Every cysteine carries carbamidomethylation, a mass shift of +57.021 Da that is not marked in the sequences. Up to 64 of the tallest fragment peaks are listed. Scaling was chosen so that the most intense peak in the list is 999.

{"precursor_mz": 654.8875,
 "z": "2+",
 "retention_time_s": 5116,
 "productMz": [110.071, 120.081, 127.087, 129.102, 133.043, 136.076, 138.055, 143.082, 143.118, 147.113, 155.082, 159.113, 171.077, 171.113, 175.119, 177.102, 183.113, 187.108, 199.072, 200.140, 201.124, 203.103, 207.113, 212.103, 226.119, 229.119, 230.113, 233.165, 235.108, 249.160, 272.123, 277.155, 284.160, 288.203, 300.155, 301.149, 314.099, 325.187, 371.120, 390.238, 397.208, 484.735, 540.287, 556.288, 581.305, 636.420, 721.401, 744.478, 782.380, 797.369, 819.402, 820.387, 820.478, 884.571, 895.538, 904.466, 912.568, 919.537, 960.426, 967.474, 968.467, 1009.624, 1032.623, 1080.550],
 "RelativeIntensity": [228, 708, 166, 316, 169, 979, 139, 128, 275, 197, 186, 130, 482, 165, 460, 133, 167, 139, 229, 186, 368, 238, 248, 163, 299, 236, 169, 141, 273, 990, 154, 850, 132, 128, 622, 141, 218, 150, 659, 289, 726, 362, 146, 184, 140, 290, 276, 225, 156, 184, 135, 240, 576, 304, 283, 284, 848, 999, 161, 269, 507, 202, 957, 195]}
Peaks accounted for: {"imm Y": 136.08, "y2+": 203.10, "a2+": 249.16, "b2+": 277.16, "y3+": 300.16, "b3+": 390.24, "y4+": 397.21, "y7+": 721.40, "b6+": 744.48, "a8+": 884.57, "b8-NH3+": 895.54, "b8+": 912.57, "y9+": 919.54, "b9+": 1009.62, "y10+": 1032.62}
Candidate sequences:
#1 YLIVVRPAPPPS, very strong
Chemical formula: C63H101N15O15; Monoisotopic mass: 1307.7602 Da; Error: +0.2 ppm; Bonds covered: 7 of 11; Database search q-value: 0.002; Species: Homo sapiens; Precursor neutral mass: 1307.760 Da; Specificity: one end was not made by the enzyme

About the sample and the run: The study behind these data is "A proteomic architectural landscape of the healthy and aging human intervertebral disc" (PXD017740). The sample is from Homo sapiens. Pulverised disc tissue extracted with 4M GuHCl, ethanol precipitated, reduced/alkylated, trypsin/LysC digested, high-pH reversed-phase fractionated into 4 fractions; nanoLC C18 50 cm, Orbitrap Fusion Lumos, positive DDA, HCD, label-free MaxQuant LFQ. Proteolysis: trypsin. The instrument in this experiment was Orbitrap Fusion Lumos; ions were fragmented by HCD.